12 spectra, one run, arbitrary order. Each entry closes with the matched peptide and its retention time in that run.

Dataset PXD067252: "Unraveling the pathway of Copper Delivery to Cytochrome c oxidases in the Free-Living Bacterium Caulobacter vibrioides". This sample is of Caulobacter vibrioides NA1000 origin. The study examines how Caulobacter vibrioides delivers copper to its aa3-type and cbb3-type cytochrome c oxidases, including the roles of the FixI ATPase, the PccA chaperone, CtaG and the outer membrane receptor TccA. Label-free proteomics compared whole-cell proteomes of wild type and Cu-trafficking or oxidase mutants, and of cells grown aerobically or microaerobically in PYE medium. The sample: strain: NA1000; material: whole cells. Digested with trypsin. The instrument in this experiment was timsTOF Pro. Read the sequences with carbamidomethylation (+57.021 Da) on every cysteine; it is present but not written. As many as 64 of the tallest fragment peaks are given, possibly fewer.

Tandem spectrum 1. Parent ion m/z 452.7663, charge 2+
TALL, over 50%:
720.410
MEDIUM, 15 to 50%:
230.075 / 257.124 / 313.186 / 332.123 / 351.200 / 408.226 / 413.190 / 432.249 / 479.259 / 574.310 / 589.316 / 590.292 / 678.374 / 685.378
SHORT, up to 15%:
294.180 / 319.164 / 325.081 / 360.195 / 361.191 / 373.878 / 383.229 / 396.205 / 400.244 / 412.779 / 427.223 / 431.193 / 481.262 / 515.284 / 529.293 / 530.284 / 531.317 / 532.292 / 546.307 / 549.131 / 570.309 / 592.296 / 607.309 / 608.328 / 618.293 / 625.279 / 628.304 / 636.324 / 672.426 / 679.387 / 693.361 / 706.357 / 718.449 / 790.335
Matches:
- AIIQAGGFK	secure
Ions assigned:
294.180  y2+
351.200  y3+
408.226  y4+
479.259  y5+
607.309  y6+
720.410  y7+
590.292  y6-NH3+
257.124  internal-QAG
313.186  internal-IQA
Elution time: 29.1 minutes

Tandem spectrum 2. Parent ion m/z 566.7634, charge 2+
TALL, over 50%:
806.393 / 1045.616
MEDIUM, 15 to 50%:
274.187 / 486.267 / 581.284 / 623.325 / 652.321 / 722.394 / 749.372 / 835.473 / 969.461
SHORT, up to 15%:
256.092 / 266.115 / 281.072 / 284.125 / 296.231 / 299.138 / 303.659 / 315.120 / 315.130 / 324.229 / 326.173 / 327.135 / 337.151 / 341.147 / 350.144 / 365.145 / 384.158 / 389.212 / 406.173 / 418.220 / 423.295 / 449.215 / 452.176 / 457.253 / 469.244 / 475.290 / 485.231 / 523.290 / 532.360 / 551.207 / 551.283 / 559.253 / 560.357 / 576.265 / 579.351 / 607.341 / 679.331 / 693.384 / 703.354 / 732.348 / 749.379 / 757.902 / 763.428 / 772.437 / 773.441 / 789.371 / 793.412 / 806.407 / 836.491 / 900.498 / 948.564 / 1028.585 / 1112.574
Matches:
- YYGPAYGWR	secure
Ions assigned:
418.220  y3+
581.284  y4+
652.321  y5+
749.372  y6+
806.393  y7+
969.461  y8+
485.231  y8++
327.135  b2+
384.158  b3+
732.348  y6-NH3+
789.371  y7-NH3+
299.138  a2+
Another precursor seems to contribute: NAEGPADPIIVHPDVR/3 at m/z 567.30, with y2+ 274.187, b3+ 315.130, y3+ 389.212, y4+ 486.267, y5+ 623.325, y6+ 722.394, y7+ 835.473, y8+ 948.564, y9+ 1045.616
Elution time: 31.7 minutes

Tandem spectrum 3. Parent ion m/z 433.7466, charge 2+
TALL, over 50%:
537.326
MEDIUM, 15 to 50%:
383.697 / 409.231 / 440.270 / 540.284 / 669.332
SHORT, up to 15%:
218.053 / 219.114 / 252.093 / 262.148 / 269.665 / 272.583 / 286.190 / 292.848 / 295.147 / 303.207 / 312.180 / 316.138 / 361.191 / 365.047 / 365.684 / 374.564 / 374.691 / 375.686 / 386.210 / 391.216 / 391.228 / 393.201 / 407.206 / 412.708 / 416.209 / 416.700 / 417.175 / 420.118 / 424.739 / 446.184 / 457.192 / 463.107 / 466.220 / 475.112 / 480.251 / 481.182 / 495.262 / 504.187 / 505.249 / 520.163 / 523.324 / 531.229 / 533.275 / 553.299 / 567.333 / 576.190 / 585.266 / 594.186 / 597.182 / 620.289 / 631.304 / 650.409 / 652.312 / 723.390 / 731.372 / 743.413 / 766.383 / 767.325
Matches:
- TDIPHRK	probable
Ions assigned:
440.270  y3+
537.326  y4+
650.409  y5+
286.190  y2-NH3+
424.739  p-H2O++
Elution time: 11.1 minutes

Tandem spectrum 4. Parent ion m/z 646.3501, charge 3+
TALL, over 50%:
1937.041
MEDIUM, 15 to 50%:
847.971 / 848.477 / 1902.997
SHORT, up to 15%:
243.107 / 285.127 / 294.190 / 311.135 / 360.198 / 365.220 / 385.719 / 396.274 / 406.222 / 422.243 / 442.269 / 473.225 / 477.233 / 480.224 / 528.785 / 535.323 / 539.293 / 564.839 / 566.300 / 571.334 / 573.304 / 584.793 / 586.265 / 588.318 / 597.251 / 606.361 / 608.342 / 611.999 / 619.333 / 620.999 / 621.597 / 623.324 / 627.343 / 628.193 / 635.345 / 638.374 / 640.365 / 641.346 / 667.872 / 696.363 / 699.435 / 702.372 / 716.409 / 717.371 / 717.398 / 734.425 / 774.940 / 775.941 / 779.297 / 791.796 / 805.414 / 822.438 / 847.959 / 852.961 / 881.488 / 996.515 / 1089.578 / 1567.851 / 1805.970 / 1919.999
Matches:
- NQFGRPLKDFQALQFK	secure
Ions assigned:
422.243  y3+
535.323  y4+
606.361  y5+
734.425  y6+
881.488  y7+
996.515  y8+
667.872  y11++
847.971  y14++
608.342  y15+++
243.107  b2+
528.785  b9++
822.438  b14++
717.398  y6-NH3+
1805.970  y15-NH3+
586.265  b5-NH3+
1937.041  p+
848.477  y14++ isotope
Elution time: 36.7 minutes

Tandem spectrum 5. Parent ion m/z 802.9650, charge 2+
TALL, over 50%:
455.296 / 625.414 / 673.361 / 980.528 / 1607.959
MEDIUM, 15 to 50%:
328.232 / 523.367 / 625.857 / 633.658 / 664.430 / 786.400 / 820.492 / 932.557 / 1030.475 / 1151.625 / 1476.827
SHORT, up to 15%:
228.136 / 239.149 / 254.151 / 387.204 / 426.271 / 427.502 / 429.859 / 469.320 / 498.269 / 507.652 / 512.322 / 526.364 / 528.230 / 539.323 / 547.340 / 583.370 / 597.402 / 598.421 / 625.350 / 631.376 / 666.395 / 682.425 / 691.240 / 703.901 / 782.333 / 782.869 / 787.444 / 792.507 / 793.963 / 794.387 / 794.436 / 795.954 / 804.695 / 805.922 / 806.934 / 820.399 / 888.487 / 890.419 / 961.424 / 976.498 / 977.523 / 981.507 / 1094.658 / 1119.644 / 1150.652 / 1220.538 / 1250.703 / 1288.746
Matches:
- KAGVVGLGHIGEAVAAR	secure
Ions assigned:
673.361  y7+
980.528  y10+
1150.652  y12+
625.350  y13++
1476.827  y16+
455.296  b5+
512.322  b6+
625.414  b7+
682.425  b8+
932.557  b10+
1288.746  b14+
239.149  b3-H2O+
793.963  p-H2O++
794.436  p-NH3++
228.136  internal-AGV
625.857  y13++ isotope
Elution time: 29.8 minutes

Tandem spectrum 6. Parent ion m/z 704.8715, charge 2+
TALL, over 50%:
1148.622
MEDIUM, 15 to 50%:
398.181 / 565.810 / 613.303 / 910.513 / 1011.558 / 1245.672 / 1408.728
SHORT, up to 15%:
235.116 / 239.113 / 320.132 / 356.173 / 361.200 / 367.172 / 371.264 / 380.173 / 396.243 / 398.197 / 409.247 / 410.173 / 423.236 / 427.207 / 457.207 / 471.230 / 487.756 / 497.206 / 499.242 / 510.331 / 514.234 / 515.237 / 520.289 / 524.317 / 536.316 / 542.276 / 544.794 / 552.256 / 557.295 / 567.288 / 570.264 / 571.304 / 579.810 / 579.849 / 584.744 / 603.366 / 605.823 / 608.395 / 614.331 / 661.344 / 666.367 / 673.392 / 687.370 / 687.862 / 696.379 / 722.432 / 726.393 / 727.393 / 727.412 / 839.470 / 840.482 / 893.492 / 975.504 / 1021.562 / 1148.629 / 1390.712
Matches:
- YPHTALIVSHDR	secure
Ions assigned:
427.207  y3+
514.234  y4+
613.303  y5+
726.393  y6+
839.470  y7+
910.513  y8+
1011.558  y9+
1148.622  y10+
1245.672  y11+
398.181  b3+
570.264  b5+
410.173  y3-NH3+
497.206  y4-NH3+
893.492  y8-NH3+
565.810  y10-H2O++
614.331  y11-H2O++
380.173  b3-H2O+
552.256  b5-H2O+
542.276  a5+
1408.728  p+
239.113  internal-HT
423.236  internal-HTAL
520.289  internal-PHTAL
Elution time: 22.7 minutes

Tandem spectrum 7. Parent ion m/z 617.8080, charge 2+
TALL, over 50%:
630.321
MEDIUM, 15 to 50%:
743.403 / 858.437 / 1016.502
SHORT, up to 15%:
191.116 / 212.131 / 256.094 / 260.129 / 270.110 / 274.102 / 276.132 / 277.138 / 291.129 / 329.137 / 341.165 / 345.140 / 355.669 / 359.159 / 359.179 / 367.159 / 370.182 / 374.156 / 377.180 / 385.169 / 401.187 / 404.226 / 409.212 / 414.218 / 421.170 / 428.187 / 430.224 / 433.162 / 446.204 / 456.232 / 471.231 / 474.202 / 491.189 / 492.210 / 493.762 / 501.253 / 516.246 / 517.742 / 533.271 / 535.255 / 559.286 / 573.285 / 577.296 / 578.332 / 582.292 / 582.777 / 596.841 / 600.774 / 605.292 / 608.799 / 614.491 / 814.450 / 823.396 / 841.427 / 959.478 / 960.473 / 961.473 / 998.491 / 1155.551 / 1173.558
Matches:
- AFGTDLPESAAR	secure
Ions assigned:
404.226  y4+
533.271  y5+
630.321  y6+
743.403  y7+
858.437  y8+
959.478  y9+
1016.502  y10+
582.292  y11++
276.132  b3+
377.180  b4+
492.210  b5+
605.292  b6+
516.246  y5-NH3+
471.231  y9-H2O++
998.491  y10-H2O+
573.285  y11-H2O++
474.202  b5-H2O+
191.116  a2+
577.296  a6+
608.799  p-H2O++
256.094  internal-GTD-H2O
274.102  internal-GTD
359.159  internal-ESAA
385.169  internal-PESA
421.170  internal-FGTD
Elution time: 29.4 minutes

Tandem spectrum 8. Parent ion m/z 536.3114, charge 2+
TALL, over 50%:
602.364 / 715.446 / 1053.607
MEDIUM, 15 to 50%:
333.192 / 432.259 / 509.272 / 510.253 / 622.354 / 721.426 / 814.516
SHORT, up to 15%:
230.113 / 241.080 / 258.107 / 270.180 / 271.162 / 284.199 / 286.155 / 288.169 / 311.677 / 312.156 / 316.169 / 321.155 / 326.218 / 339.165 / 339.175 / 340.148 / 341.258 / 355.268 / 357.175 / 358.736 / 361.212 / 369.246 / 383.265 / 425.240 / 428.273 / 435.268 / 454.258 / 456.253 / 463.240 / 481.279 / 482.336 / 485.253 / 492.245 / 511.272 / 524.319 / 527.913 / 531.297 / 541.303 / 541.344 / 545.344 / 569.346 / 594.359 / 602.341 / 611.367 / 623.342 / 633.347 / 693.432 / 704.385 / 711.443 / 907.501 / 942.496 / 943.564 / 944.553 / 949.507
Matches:
- QEVLGLVWK	secure
Ions assigned:
333.192  y2+
432.259  y3+
545.344  y4+
602.364  y5+
715.446  y6+
814.516  y7+
943.564  y8+
258.107  b2+
357.175  b3+
316.169  y2-NH3+
241.080  b2-NH3+
339.165  b3-H2O+
340.148  b3-NH3+
509.272  b5-H2O+
510.253  b5-NH3+
622.354  b6-H2O+
623.342  b6-NH3+
721.426  b7-H2O+
907.501  b8-H2O+
230.113  a2+
270.180  internal-VLG
286.155  internal-VW
383.265  internal-VLGL
Elution time: 40.2 minutes

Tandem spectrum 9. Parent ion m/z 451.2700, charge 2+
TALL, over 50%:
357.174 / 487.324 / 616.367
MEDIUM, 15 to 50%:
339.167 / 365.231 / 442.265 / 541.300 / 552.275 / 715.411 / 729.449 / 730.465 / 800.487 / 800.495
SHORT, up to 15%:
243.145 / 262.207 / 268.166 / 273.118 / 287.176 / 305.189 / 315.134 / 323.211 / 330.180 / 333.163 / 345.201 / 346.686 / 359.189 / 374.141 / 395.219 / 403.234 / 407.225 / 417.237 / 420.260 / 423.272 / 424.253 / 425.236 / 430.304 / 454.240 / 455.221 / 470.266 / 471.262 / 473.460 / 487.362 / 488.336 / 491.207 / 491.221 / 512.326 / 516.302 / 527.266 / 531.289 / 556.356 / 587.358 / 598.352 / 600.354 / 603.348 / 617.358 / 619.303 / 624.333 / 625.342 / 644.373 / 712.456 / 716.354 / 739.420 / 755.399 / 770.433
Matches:
- TAIEGGLLK	secure
Ions assigned:
430.304  y4+
487.324  y5+
616.367  y6+
729.449  y7+
365.231  y7++
800.487  y8+
598.352  y6-H2O+
268.166  b3-H2O+
624.333  b7-H2O+
442.265  p-H2O++
Elution time: 30.0 minutes

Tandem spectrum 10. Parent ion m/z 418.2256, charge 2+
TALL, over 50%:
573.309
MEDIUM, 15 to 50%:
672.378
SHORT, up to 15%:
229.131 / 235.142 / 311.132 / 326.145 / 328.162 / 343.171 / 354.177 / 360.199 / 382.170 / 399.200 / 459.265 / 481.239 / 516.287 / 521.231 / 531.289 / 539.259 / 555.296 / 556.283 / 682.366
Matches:
- YVGGVNAR	secure
Ions assigned:
360.199  y3+
459.265  y4+
516.287  y5+
573.309  y6+
672.378  y7+
229.131  y2-NH3+
343.171  y3-NH3+
556.283  y6-NH3+
235.142  a2+
328.162  internal-GGVN
Elution time: 16.1 minutes

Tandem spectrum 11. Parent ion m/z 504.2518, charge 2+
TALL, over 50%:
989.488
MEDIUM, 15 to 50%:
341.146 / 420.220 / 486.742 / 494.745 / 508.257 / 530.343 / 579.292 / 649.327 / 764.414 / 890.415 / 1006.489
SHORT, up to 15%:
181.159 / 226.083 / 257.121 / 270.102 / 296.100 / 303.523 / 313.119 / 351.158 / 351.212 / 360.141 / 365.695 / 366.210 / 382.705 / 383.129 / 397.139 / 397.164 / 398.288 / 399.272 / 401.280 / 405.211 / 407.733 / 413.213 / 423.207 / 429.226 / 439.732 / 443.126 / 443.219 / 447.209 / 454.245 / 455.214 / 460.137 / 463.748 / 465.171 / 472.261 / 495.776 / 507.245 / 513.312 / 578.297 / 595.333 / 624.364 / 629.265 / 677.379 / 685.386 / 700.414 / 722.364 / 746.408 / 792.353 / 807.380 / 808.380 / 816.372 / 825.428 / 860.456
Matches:
- ENSM(ox)NIKR	secure
Ions assigned:
530.343  y4+
677.379  y5+
764.414  y6+
382.705  y6++
439.732  y7++
398.288  y3-H2O+
399.272  y3-NH3+
513.312  y4-NH3+
700.414  y6-CH4SO+
746.408  y6-H2O+
407.733  y7-CH4SO++
226.083  b2-H2O+
313.119  b3-H2O+
Elution time: 6.0 minutes

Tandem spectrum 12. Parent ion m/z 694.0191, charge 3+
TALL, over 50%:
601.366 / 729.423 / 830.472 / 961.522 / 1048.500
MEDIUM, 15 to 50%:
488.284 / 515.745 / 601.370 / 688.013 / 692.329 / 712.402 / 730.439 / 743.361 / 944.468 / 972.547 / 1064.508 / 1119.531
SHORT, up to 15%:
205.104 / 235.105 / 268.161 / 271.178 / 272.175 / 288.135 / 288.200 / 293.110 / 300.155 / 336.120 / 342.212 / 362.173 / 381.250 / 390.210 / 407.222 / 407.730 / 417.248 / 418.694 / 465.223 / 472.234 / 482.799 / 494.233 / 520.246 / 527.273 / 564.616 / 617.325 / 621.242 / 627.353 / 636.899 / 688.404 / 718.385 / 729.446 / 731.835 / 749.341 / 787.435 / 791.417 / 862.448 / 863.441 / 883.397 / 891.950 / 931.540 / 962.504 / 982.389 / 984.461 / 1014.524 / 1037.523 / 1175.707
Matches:
- DALAKEDFTGAMTQLAELR	secure
Ions assigned:
288.200  y2+
417.248  y3+
488.284  y4+
601.366  y5+
729.423  y6+
830.472  y7+
961.522  y8+
300.155  b3+
743.361  b7+
1048.500  b10+
1119.531  b11+
271.178  y2-NH3+
712.402  y6-NH3+
407.222  y7-NH3++
1014.524  y9-H2O+
515.745  b10-H2O++
731.835  b14-NH3++
944.468  b18-H2O++
688.013  p-H2O+++
Elution time: 42.5 minutes